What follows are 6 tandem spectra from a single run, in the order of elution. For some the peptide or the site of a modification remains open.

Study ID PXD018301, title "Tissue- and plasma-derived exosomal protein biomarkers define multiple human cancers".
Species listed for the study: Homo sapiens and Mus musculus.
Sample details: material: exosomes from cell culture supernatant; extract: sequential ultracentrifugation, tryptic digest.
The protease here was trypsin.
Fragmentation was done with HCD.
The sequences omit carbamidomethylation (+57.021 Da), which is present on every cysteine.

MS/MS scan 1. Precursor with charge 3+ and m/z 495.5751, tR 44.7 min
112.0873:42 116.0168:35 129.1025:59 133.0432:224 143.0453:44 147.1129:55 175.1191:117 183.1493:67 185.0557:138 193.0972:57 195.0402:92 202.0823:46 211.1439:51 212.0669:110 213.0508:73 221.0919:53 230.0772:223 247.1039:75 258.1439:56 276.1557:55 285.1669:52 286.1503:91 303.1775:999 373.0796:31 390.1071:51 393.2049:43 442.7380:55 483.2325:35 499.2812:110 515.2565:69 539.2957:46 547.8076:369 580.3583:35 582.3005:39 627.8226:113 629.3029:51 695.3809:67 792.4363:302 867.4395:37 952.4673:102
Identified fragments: y2 (303.1775), y9(2+) (547.8076), imm C(cam) (133.0432), b2 (230.0772), y1 (175.1191), y10(2+) (627.8226), b2-H2O (212.0669), y8(2+) (499.2812), y2-NH3 (286.1503), b2-NH3 (213.0508), y4 (515.2565), internal-PL-CO (183.1493), y7(2+) (442.7380), y2-H2O (285.1669), y5 (629.3029), b3 (390.1071), internal-PL (211.1439), a2 (202.0823), y9-NH3(2+) (539.2957), y6(2+) (393.2049), imm R-NH3 (112.0873), y7-NH3 (867.4395), internal-RNPD (483.2325), internal-PLVRN (580.3583), b3-NH3 (373.0796)
Possible identities:
1. DNCPLVRNPDQR isolated at M+1, secure
Cleavages seen: 9 of 11; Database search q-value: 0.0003; Neutral mass: 1483.703 Da (M+1 peak)

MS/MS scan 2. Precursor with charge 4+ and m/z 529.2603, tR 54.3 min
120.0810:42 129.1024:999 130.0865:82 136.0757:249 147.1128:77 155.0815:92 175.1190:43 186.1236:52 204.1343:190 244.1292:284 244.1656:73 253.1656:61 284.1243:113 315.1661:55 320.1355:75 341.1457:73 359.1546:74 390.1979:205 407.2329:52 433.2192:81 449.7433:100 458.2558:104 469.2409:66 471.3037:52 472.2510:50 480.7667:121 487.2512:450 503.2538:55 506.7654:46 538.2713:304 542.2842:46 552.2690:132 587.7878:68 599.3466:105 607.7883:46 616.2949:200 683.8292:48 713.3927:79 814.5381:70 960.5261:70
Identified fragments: nothing assigned
Possible identities: unknown
Neutral mass: 2113.012 Da

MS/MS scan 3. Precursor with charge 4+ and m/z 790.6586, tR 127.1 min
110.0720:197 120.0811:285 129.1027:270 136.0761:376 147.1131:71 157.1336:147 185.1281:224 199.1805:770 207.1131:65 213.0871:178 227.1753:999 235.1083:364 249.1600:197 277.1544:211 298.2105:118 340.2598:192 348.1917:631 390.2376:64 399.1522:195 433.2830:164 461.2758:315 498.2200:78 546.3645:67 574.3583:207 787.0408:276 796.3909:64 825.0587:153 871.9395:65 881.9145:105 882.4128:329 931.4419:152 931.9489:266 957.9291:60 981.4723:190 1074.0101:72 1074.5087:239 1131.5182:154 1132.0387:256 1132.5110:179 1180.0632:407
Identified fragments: b2 (227.1753), a2 (199.1805), internal-IYA (348.1917), imm Y (136.0761), internal-YA (235.1083), y15(2+) (882.4128), internal-LIYA (461.2758), y1-H2O (129.1027), y16(2+) (931.9489), y20(2+) (1132.0387), y19(2+) (1074.5087), internal-AI (185.1281), internal-IY (277.1544), b5 (574.3583), imm H (110.0720), internal-IY-CO (249.1600), internal-PDGE (399.1522), b3 (340.2598), y17(2+) (981.4723), internal-PD (213.0871), y22(3+) (825.0587), internal-AI-CO (157.1336), internal-AIL (298.2105), internal-PDGEV (498.2200), y1 (147.1131), a5 (546.3645), internal-YA-CO (207.1131), y13(2+) (796.3909), internal-LIY (390.2376)
Possible identities:
1. LLIYAILPDGEVVGDSARYEIEHCLAN[Deamidated]K, outside chance
2. LLIYAILPDGEVVGDSARYEIEHCLANK isolated at M+1, outside chance
Neutral mass: 3158.605 Da

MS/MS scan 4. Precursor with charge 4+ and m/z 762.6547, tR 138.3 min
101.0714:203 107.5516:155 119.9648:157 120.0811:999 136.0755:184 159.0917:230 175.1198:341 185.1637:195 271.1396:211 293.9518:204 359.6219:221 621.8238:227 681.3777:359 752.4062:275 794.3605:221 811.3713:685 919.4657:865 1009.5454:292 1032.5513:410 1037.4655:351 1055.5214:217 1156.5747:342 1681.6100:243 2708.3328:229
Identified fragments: imm F (120.0811), b7 (811.3713), y6 (681.3777), b9 (1037.4655), y1 (175.1198), y10 (1009.5454), y7 (752.4062), b7-NH3 (794.3605), imm Q (101.0714)
Possible identities:
1. RFGSEFSPELQASFQKVVTGVANALAHR isolated at M+1, uncertain
Neutral mass: 3046.590 Da (M+1 peak)

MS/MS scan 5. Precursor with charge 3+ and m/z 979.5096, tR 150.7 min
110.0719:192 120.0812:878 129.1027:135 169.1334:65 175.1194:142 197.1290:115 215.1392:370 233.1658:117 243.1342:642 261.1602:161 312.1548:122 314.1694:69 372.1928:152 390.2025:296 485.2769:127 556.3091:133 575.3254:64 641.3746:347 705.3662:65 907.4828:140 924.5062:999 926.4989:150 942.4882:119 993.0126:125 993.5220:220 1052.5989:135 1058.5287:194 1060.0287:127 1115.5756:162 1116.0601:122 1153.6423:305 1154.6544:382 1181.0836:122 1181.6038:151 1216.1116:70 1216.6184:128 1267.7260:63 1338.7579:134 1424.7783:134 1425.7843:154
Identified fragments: y7 (924.5062), imm F (120.0812), b2 (243.1342), y9 iso1 (1154.6544), a2 (215.1392), y5 (641.3746), y9 (1153.6423), b3 (390.2025), y17(2+) iso1 (993.5220), y18(2+) (1058.5287), internal-LF (261.1602), y12 iso1 (1425.7843), b3-H2O (372.1928), y1 (175.1194), y7-NH3 (907.4828), y8 (1052.5989), y12 (1424.7783), b5-H2O (556.3091), y21(2+) iso1 (1216.6184), b4-H2O (485.2769), y17(2+) (993.0126), y16(2+) (942.4882), internal-LF-CO (233.1658), y21(2+) (1216.1116), b6 (705.3662)
Possible identities:
1. ELFLAMLMTACDLSAITKPWPIQQR isolated at M+3, secure
Cleavages seen: 13 of 24; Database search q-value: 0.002; Neutral mass: 2935.507 Da (M+3 peak)

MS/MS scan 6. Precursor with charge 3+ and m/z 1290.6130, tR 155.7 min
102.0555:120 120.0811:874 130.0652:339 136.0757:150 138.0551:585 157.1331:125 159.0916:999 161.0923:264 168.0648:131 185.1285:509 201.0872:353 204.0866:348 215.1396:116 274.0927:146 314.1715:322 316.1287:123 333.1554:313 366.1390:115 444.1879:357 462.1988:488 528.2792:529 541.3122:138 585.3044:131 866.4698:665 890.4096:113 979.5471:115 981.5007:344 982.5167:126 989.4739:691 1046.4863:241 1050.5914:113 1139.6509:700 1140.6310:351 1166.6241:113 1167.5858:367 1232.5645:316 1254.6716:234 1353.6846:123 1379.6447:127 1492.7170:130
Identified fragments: imm W (159.0916), imm F (120.0811), y11 (1139.6509), b9 (989.4739), internal-PPSFV (528.2792), internal-AL (185.1285), b4 (462.1988), b4-H2O (444.1879), internal-AE (201.0872), internal-LAE (314.1715), b11 (1232.5645), b3 (333.1554), y2 (161.0923), b10 (1046.4863), y12 (1254.6716), imm Y (136.0757), internal-PPSFVG (585.3044), b13 (1492.7170), b12 (1379.6447), internal-AL-CO (157.1331), b3-NH3 (316.1287), imm E (102.0555), b8 (890.4096)
Possible identities:
1. QGFEPPSFVGWFLGWDDNYWSVDPLDRALAELAA isolated at M+1, favoured
2. QGFEPPSFVGWFLGWDDN[Deamidated]YWSVDPLDRALAELAA, outside chance
Neutral mass: 3868.817 Da (M+1 peak)